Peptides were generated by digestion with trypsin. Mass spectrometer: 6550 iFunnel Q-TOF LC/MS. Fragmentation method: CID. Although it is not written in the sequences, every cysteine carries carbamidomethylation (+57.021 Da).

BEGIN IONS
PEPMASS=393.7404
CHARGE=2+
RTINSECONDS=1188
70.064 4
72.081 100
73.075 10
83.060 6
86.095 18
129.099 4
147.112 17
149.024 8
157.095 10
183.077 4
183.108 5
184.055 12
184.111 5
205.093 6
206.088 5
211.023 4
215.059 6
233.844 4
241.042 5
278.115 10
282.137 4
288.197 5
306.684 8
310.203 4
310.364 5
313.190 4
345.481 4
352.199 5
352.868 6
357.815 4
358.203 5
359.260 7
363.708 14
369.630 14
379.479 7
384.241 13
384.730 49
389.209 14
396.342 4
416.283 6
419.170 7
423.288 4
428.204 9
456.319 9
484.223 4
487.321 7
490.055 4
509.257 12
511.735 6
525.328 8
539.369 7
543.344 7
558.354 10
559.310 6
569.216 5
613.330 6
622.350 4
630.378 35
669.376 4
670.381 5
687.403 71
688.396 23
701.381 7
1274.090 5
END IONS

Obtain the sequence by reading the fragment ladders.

The precursor appears at m/z 393.7404 with charge 2+; its neutral mass is 785.466 Da.

The y ladder begins at 19.018 (water plus a proton) and is read from the C-terminus:
y1 147.112: +128.094 = K
y3 359.260: +212.148 = a gap, perhaps L/I + V
y4 456.319: +97.059 = P
y5 543.344: +87.025 = S
y6 630.378: +87.034 = S
y7 687.403: +57.025 = G
Remainder from the last y ion to MH+: 99.07 = V

From a start of one proton (1.007), the b ions read from the N-terminal end:
b(n) 157.095: +156.088 = a gap, perhaps R, or G + V
b(n) 428.204: +271.109 = a gap, perhaps D + R
From: last b ion; to: whole peptide (MH+ - H2O); difference: 340.26 = unidentified residues

What the steps support is VGSSP[212.148 Da]K; they leave the rest open.

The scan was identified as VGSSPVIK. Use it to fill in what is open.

VI accounts for the 212.148 gap (calc. 212.152).
Total: 785.465 Da calculated, 785.466 Da from the precursor.

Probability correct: 99%
Matched peaks: [(147.112, "y1"), (359.260, "y3"), (456.319, "y4"), (543.344, "y5"), (630.378, "y6"), (687.403, "y7"), (157.095, "b2"), (428.204, "b5"), (525.328, "y5-H2O"), (306.684, "y6-H2O^2"), (669.376, "y7-H2O"), (670.381, "y7-NH3"), (622.350, "b7-H2O"), (129.099, "a2"), (384.730, "prec-H2O^2"), (70.064, "P immonium"), (72.081, "V immonium"), (86.095, "L/I immonium")]